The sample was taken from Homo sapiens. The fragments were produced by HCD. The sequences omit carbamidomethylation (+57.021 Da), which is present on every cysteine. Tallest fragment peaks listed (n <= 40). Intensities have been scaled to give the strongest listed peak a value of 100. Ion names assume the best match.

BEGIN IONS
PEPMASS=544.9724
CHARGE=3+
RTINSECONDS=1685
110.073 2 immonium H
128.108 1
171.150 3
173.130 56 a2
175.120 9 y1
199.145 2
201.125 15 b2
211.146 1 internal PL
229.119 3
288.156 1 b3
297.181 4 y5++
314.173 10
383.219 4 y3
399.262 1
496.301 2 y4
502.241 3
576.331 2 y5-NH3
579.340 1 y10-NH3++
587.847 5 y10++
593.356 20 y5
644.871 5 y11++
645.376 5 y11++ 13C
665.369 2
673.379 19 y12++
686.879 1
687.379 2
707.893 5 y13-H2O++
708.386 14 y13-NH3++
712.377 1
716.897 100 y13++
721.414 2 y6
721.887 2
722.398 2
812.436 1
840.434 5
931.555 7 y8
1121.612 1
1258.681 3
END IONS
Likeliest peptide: SLSGNSRPLQPLAHR (confident, 99%)
Elemental formula: C69H117N25O21
Monoisotopic mass: 1631.8856 Da
Precursor error: +6.0 ppm
Matched intensity: 86%
Backbone bonds with an ion: 10 of 14
Protein: Carbonic anhydrase-related protein 11 (CA11, O75493)
Organism: Homo sapiens
Observed mass: 1631.895 Da
Order not fixed by the main ion series: S1-L2, S6-R7, P8-L9, A13-H14